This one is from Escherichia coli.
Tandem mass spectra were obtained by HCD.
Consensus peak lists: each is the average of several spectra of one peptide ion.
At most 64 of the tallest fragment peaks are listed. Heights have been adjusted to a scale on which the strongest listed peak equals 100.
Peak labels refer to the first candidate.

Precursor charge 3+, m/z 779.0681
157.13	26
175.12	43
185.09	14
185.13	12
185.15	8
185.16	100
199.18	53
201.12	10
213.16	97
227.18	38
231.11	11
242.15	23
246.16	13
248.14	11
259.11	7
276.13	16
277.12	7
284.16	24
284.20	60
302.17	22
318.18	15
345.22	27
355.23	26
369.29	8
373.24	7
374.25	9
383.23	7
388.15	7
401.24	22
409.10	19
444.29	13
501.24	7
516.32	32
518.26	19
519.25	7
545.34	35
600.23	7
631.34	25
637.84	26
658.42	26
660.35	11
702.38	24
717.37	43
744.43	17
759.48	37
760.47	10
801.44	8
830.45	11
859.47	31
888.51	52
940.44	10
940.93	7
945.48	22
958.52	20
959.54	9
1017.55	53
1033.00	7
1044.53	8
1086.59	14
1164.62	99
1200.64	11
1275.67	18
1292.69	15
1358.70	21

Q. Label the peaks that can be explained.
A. 175.12: y1 +R, 374.25: y3 +AK, 516.32: y5 +AA, 631.34: y6 +D, 744.43: y7 +L, 859.47: y8 +D, 958.52: y9 +V, 1086.59: y10 +Q, 1200.64: y11 +N, 1358.70: y13 +GT, 213.16: b2 +LV, 284.20: b3 +A, 185.16: a2, 242.15: internal-AIG, 959.54: y9 isotope

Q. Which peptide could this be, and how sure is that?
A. LVAIGCFC[+57.0215]IGTNQVDLDAAAKR
Estimated confidence: confident
Also possible: none found